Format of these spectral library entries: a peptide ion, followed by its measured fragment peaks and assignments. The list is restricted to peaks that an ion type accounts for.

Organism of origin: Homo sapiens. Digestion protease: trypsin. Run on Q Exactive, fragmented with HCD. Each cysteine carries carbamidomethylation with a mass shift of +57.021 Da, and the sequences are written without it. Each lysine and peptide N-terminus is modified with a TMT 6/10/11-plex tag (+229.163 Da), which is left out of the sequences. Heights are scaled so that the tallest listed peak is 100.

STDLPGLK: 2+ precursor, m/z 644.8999
230.171 93 intact tag
289.206 7 a_1
317.202 10 b_1
376.276 46 y_1
418.250 6 b_2
489.364 6 y_2
533.278 100 b_3
546.385 10 y_3
635.888 9 precursor-H2O++
756.520 39 y_5
782.415 3 b_6-H2O
800.435 8 b_6
885.530 6 a_7
913.511 9 b_7
972.590 5 y_7
How sure: 98%

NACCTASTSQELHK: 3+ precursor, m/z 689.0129
101.071 6 imm Q
110.072 27 imm H
133.043 10 imm C(cam)
216.098 6 internal SQ
230.170 100 intact tag
257.171 22 y_2++
258.108 5 internal QE
344.213 11 b_1
376.276 76 y_1
415.252 17 b_2
513.336 55 y_2
547.285 5 a_3
575.282 23 b_3
626.420 17 y_3
707.318 7 a_4
735.311 14 b_4
755.465 10 y_4
808.366 6 a_5
836.359 20 b_5
866.502 6 y_5-NH3
907.398 21 b_6
970.550 5 y_6
994.426 11 b_7
How sure: 99%

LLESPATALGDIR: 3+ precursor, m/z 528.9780
102.056 30 imm E
158.093 14 y_1-NH3
175.119 42 y_1
230.171 67 intact tag
271.178 10 y_2-NH3
288.204 100 y_2
315.261 10 a_1
343.255 28 b_1
456.343 25 b_2
460.253 18 y_4
573.336 17 y_5
585.383 44 b_3
644.375 15 y_6
654.406 25 b_4-H2O
672.415 65 b_4
745.415 15 y_7
840.498 10 b_6
How sure: 99%

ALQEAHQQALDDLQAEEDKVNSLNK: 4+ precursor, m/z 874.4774
101.072 9 imm Q
110.072 69 imm H
230.171 76 intact tag
301.209 9 b_1
376.277 100 y_1
414.292 9 b_2
440.250 26 b_6++
504.278 44 b_7++
542.353 12 b_3
568.308 48 b_8++
603.826 34 b_9++
671.395 44 b_4
690.440 24 y_4
717.881 8 b_11++
742.432 68 b_5
766.385 29 b_12-H2O++
775.396 24 b_12++
879.491 24 b_6
How sure: 99%